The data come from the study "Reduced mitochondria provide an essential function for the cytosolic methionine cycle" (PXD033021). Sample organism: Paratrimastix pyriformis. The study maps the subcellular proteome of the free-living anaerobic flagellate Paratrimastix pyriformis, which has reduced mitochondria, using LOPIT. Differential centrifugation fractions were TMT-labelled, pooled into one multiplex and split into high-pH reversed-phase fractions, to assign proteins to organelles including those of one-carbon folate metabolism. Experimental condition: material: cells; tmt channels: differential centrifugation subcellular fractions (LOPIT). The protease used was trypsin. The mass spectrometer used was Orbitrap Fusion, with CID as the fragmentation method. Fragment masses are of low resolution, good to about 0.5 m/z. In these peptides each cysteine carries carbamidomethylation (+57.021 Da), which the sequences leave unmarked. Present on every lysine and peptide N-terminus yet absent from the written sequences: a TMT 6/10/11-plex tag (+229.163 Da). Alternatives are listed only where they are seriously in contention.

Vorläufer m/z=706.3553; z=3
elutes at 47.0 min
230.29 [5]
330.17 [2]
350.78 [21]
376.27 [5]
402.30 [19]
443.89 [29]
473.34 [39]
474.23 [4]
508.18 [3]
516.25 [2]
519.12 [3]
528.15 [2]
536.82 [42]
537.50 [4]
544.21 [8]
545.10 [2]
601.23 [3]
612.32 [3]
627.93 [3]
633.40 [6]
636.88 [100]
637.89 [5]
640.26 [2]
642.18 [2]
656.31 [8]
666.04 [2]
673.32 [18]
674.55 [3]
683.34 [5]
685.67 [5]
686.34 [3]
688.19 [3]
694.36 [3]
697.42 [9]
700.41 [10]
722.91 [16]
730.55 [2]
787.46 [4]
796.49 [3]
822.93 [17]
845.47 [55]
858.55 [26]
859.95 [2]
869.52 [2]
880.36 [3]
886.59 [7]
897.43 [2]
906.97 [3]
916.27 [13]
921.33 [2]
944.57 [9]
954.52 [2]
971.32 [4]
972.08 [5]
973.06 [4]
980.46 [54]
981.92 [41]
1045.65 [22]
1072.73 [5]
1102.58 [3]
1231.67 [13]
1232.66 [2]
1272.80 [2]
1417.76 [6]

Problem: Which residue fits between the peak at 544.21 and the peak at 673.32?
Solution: Delta = 129.11; match: glutamate (E) (residue mass 129.04).

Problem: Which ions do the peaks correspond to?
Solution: y1 at 376.27; y4 2+ at 350.78; y6 at 886.59; y6 2+ at 443.89; y8 at 1072.73; y8 2+ at 536.82; y10 at 1272.80; y10 2+ at 636.88; y11 2+ at 694.36; y12 2+ at 722.91; y13 2+ at 787.46; y15 2+ at 858.55; y16 2+ at 916.27; b2 at 402.30; b4 at 544.21; b5 at 673.32; b6 at 730.55; b7 at 845.47; b9 at 1045.65; b10 at 1102.58; b11 at 1231.67; b13 at 1417.76; y6-NH3 at 869.52; y2 or b3 at 473.34; b15 2+ or y14 2+ at 822.93; b4 13C at 545.10; b11 13C at 1232.66

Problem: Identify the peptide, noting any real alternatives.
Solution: {"GDAAEGDAEGEGEARPK": "near certain, 99%"}

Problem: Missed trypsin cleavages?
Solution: There are none.